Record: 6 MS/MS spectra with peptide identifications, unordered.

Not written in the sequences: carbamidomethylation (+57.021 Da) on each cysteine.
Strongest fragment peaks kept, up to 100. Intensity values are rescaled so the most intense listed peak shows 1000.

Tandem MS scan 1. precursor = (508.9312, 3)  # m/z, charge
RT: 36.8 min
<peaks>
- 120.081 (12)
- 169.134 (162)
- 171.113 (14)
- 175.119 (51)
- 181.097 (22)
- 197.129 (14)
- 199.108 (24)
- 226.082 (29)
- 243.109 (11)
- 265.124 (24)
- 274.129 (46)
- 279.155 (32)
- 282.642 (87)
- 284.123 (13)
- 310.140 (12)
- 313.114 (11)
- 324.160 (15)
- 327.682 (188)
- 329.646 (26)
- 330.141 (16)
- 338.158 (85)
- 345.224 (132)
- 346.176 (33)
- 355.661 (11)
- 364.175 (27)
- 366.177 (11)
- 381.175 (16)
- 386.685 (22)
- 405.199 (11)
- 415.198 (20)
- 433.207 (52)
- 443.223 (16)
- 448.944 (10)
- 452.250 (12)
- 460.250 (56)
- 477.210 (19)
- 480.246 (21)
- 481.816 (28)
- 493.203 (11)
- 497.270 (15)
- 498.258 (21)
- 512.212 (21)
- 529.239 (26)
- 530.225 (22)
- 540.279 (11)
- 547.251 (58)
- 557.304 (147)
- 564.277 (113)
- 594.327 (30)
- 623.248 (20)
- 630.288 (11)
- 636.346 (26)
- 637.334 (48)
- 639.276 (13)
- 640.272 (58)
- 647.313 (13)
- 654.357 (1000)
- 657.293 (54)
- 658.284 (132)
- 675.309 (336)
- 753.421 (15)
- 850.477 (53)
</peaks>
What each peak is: y1 at 175.119 | y3 at 345.224 | y4 at 460.250 | y5 at 557.304 | y5 2+ at 279.155 | y6 at 654.357 | y6 2+ at 327.682 | y7 at 753.421 | y8 at 850.477 | b2 at 199.108 | b3 at 346.176 | b4 at 433.207 | b5 at 547.251 | b6 at 675.309 | y4-NH3 at 443.223 | y5-NH3 at 540.279 | y6-H2O at 636.346 | y6-NH3 at 637.334 | b2-H2O at 181.097 | b4-H2O at 415.198 | b5-H2O at 529.239 | b5-NH3 at 530.225 | b6-H2O at 657.293 | b6-NH3 at 658.284 | a2 at 171.113 | a6 at 647.313 | PV-CO internal at 169.134 | PV internal at 197.129 | NQ internal at 243.109 | PDA internal at 284.123 | PPD internal at 310.140 | SNQ internal at 330.141 | PPDA internal at 381.175 | FSNQ internal at 477.210 | PPDAV internal at 480.246 | Imm-F at 120.081
Likeliest peptide: PTFSNQPVPPDAVR
Estimated confidence: very strong
Next best: none
Precursor mass error: -1.0 ppm | Explained intensity: 79% | Bond coverage: 11 of 13 | From protein: MAGUK p55 subfamily member 2 (MPP2, Q14168) | Residues the ladder does not order: P1-T2, A12-V13

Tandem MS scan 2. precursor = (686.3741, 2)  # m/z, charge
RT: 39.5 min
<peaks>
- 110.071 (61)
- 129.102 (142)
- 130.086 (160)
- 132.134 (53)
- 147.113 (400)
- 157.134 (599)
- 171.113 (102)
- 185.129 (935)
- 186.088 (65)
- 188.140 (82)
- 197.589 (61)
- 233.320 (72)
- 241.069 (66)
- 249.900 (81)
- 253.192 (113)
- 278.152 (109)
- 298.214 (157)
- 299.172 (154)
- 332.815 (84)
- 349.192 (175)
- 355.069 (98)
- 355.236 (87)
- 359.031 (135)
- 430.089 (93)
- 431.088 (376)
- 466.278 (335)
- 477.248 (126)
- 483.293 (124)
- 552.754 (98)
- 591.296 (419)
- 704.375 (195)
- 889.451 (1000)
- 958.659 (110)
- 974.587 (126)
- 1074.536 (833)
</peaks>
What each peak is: y1 at 147.113 | y2 at 278.152 | y3 at 349.192 | y4 at 477.248 | y5 at 591.296 | y6 at 704.375 | y8 at 889.451 | y10 at 1074.536 | b2 at 185.129 | b3 at 298.214 | b4 at 355.236 | b5 at 483.293 | y1-H2O at 129.102 | y1-NH3 at 130.086 | a2 at 157.134 | IG internal at 171.113 | GQ internal at 186.088 | IGQ internal at 299.172
Likeliest peptide: ALIGQGQLNQAMK
Estimated confidence: very strong
Next best: none
Precursor mass error: -0.3 ppm | Explained intensity: 74% | Bond coverage: 10 of 12 | From protein: Signal recognition particle subunit SRP72 (SRP72, O76094) | Residues the ladder does not order: A1-L2, G6-Q7

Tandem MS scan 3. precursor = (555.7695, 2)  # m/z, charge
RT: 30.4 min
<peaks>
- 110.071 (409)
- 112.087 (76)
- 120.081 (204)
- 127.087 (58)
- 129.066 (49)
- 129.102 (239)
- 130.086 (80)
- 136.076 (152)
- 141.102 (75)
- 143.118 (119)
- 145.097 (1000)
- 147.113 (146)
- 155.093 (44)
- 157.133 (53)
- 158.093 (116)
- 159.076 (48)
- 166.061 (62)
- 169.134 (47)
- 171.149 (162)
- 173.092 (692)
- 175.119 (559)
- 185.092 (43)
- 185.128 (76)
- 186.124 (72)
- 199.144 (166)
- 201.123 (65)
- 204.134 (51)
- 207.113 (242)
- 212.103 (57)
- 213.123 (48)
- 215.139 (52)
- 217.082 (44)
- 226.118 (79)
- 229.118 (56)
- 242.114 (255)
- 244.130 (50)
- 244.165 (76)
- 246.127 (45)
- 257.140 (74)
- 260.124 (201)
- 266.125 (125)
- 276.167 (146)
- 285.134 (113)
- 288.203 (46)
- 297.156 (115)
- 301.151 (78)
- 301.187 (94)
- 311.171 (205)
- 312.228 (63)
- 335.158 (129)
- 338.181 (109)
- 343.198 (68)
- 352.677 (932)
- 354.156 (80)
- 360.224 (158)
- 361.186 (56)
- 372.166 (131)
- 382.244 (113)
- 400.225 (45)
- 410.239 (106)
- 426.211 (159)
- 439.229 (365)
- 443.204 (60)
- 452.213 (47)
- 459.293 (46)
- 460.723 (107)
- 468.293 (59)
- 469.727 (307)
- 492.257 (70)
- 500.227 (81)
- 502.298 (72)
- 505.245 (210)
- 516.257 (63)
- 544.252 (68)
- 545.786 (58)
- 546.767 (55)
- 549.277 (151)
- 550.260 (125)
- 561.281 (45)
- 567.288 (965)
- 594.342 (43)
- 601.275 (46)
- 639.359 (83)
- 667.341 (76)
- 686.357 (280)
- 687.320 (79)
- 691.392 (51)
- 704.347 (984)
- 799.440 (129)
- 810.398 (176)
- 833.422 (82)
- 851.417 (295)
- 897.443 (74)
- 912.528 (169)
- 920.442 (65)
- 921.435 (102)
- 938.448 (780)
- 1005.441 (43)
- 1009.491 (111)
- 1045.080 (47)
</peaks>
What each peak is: y1 at 175.119 | y2 at 338.181 | y3 at 439.229 | y4 at 567.288 | y5 at 704.347 | y5 2+ at 352.677 | y6 at 851.417 | y6 2+ at 426.211 | y7 at 938.448 | y7 2+ at 469.727 | y8 at 1009.491 | y8 2+ at 505.245 | b2 at 173.092 | b3 at 260.124 | b5 at 544.252 | y1-NH3 at 158.093 | y4-H2O at 549.277 | y4-NH3 at 550.260 | y5-NH3 at 687.320 | y7-H2O at 920.442 | y7-H2O 2+ at 460.723 | b3-H2O at 242.114 | a2 at 145.097 | a5 at 516.257 | precursor-H2O 2+ at 546.767 | AS internal at 159.076 | FH-CO internal at 257.140 | HQ internal at 266.125 | FH internal at 285.134 | SFH-H2O internal at 354.156 | SFH internal at 372.166 | ASFH internal at 443.204 | SFHQ internal at 500.227 | Imm-H at 110.071 | Imm-R-NH3 at 112.087 | Imm-F at 120.081 | Imm-Y at 136.076
Likeliest peptide: TASFHQTYR
Estimated confidence: very strong
Next best: none
Precursor mass error: -0.9 ppm | Explained intensity: 65% | Bond coverage: 8 of 8 | From protein: Perforin-1 (PRF1, P14222) | Residues the ladder does not order: none

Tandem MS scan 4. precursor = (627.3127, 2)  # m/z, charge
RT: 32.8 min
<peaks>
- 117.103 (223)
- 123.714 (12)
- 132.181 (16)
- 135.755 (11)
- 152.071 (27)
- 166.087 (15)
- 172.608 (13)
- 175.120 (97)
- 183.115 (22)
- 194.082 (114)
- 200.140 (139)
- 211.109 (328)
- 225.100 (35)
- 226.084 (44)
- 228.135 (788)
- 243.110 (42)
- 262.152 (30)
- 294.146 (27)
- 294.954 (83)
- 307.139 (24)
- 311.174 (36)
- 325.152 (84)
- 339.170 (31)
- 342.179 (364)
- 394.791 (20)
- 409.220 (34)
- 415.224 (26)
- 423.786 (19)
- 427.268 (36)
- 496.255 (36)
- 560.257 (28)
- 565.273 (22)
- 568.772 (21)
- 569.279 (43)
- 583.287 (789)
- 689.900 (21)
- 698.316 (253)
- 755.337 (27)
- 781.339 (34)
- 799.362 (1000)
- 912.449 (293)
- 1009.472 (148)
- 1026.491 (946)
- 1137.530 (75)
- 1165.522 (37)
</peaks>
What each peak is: y1 at 175.120 | y2 at 262.152 | y3 at 409.220 | y4 at 496.255 | y5 at 583.287 | y6 at 698.316 | y7 at 799.362 | y8 at 912.449 | y9 at 1026.491 | b2 at 228.135 | b3 at 342.179 | y5-H2O at 565.273 | y9-NH3 at 1009.472 | y10-NH3 at 1137.530 | y10-H2O 2+ at 568.772 | b2-NH3 at 211.109 | b3-NH3 at 325.152 | a2 at 200.140 | QN internal at 243.110
Likeliest peptide: VQNITDSSFSR
Estimated confidence: very strong
Next best: none
Precursor mass error: +4.8 ppm | Explained intensity: 84% | Bond coverage: 9 of 10 | From protein: AN1-type zinc finger protein 4 (ZFAND4, Q86XD8) | Residues the ladder does not order: V1-Q2

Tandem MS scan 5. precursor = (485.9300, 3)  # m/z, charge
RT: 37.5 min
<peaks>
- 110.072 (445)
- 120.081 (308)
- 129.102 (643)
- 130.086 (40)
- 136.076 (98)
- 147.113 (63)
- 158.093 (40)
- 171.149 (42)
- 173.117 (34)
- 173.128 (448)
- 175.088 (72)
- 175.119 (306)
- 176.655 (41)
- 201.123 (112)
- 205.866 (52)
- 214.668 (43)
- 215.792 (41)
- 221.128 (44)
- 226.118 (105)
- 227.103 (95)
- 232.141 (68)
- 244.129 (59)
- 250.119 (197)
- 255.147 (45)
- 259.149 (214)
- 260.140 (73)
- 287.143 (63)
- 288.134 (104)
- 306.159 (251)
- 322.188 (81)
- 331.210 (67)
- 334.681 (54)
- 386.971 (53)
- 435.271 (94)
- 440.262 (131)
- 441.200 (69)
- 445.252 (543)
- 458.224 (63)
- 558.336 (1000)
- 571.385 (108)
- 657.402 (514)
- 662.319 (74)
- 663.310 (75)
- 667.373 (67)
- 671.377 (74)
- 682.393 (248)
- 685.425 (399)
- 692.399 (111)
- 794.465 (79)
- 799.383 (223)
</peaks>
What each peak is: y1 at 175.119 | y2 at 232.141 | y3 at 331.210 | y4 at 445.252 | y5 at 558.336 | y6 at 657.402 | y7 at 794.465 | b2 at 244.129 | b4 at 458.224 | b6 at 662.319 | b7 at 799.383 | y1-NH3 at 158.093 | b2-H2O at 226.118 | b2-NH3 at 227.103 | b4-NH3 at 441.200 | Imm-H at 110.072 | Imm-F at 120.081
Likeliest peptide: KDVDGFHVINVGR
Estimated confidence: very strong
Next best: none
Precursor mass error: +3.5 ppm | Explained intensity: 49% | Bond coverage: 9 of 12 | From protein: Bifunctional methylenetetrahydrofolate dehydrogenase/cyclohydrolase, mitochondrial (MTHFD2, P13995) | Residues the ladder does not order: K1-D2, V3-D4, G5-F6

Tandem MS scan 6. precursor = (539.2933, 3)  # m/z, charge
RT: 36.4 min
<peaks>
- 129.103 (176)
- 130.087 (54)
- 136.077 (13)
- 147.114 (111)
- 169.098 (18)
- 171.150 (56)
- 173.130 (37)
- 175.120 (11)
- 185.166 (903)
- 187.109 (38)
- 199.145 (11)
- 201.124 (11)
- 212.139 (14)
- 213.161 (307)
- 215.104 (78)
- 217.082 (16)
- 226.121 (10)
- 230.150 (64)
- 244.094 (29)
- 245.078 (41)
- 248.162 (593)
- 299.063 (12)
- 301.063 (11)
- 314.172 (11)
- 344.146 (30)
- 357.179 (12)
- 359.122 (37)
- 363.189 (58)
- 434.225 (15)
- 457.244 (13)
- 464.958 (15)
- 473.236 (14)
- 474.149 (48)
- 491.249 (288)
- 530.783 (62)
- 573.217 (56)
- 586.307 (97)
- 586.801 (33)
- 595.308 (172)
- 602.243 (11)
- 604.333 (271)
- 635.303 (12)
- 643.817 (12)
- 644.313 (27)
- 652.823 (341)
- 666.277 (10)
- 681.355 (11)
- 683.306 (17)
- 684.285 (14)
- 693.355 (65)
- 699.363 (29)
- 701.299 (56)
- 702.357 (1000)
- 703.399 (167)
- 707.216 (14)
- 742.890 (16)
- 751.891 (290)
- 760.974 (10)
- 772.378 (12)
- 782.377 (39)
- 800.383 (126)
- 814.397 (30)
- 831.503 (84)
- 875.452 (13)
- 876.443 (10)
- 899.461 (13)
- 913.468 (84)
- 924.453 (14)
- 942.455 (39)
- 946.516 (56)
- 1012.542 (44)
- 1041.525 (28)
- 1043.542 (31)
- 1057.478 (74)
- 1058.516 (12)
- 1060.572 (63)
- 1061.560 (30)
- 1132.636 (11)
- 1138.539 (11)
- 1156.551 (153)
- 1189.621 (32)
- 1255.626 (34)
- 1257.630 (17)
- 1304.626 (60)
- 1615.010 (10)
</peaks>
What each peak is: y1 at 147.114 | y2 at 248.162 | y3 at 363.189 | y4 at 434.225 | y5 at 491.249 | y6 at 604.333 | y7 at 703.399 | y8 at 831.503 | y9 at 946.516 | y10 at 1060.572 | y10 2+ at 530.783 | y11 at 1189.621 | y11 2+ at 595.308 | y12 at 1304.626 | y12 2+ at 652.823 | y13 2+ at 702.357 | y14 2+ at 751.891 | b2 at 213.161 | b8 at 913.468 | b8 2+ at 457.244 | b9 at 1012.542 | y1-H2O at 129.103 | y1-NH3 at 130.087 | y2-H2O at 230.150 | y5-H2O at 473.236 | y10-NH3 at 1043.542 | y11-H2O 2+ at 586.307 | y11-NH3 2+ at 586.801 | y12-H2O 2+ at 643.817 | y12-NH3 2+ at 644.313 | y13-H2O 2+ at 693.355 | y14-H2O 2+ at 742.890 | a2 at 185.166 | VV-CO internal at 171.150 | VD-CO internal at 187.109 | VV internal at 199.145 | VD internal at 215.104 | DT internal at 217.082 | EN internal at 244.094 | DE internal at 245.078 | VVD internal at 314.172 | VDE internal at 344.146 | IGAD internal at 357.179 | DEN internal at 359.122 | DEND internal at 474.149
Likeliest peptide: IVVDENDKVIGADTK
Estimated confidence: very strong
Next best: none
Precursor mass error: +7.2 ppm | Explained intensity: 85% | Bond coverage: 14 of 14 | From protein: Isopentenyl-diphosphate delta-isomerase 2 (IDI2, Q9BXS1) | Residues the ladder does not order: none

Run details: Organism of origin: Homo sapiens. Peptide fragmentation: HCD.